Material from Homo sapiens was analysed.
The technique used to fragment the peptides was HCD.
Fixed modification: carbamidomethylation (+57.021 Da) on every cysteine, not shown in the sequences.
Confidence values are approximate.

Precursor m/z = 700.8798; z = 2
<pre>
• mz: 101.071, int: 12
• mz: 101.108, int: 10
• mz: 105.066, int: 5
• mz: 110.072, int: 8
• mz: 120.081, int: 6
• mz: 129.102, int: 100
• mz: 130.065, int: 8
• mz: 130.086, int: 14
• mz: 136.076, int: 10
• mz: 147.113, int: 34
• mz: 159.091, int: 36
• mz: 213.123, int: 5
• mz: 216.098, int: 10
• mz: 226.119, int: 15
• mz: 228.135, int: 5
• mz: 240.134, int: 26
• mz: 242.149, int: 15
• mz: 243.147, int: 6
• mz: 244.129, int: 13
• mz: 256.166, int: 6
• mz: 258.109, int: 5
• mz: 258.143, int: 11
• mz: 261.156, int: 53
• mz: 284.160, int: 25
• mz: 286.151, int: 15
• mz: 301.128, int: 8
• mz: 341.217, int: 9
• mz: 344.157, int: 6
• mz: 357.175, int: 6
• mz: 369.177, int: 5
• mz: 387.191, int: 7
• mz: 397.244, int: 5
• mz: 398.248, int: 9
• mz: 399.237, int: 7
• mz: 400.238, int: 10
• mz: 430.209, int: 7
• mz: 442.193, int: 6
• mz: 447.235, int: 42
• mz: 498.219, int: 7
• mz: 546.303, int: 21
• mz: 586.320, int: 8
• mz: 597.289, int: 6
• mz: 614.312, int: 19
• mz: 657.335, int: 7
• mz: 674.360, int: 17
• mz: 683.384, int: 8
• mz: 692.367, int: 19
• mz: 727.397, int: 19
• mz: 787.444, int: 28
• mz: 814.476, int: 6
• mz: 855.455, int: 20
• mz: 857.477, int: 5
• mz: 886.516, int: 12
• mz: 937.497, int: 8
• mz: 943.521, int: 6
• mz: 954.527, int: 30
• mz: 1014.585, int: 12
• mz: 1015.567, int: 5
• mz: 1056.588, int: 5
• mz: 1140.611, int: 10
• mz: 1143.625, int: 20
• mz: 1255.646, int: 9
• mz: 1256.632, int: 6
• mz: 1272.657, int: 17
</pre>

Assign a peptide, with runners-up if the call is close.
KEEQVIQVWNK
Assignment confidence: 0.99

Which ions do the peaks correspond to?
101.071 is imm(Q), 101.108 is a(1)+, 129.102 is y(1)-H2O+, 130.086 is y(1)-NH3+, 147.113 is y(1)+, 159.091 is imm(W), 228.135 is int. QV, 240.134 is b(2)-H2O+, 242.149 is int. IQ, 243.147 is y(2)-H2O+, 244.129 is y(2)-NH3+, 258.109 is int. EQ, 258.143 is b(2)+, 261.156 is y(2)+, 301.128 is int. WN, 341.217 is int. QVI, 357.175 is int. EQV, 369.177 is b(3)-H2O+, 387.191 is b(3)+, 430.209 is y(3)-NH3+, 447.235 is y(3)+, 498.219 is b(4)-NH3+, 546.303 is y(4)+, 586.320 is a(5)+, 597.289 is b(5)-NH3+, 614.312 is b(5)+, 657.335 is y(5)-NH3+, 674.360 is y(5)+, 692.367 is parent-NH3++, 727.397 is b(6)+, 787.444 is y(6)+, 855.455 is b(7)+, 886.516 is y(7)+, 937.497 is b(8)-NH3+, 954.527 is b(8)+, 1014.585 is y(8)+, 1140.611 is b(9)+, 1143.625 is y(9)+, 1255.646 is y(10)-NH3+, 1272.657 is y(10)+

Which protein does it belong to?
Protein PRRC2C (PRRC2C, Q9Y520), residues 1701 to 1711.

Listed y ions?
y1, y2, y3, y4, y5, y6, y7, y8, y9 and y10.

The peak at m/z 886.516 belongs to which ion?
m/z: 886.516 | Ion: y(7)+ | Description: the last 7 residues (VIQVWNK), charge 1+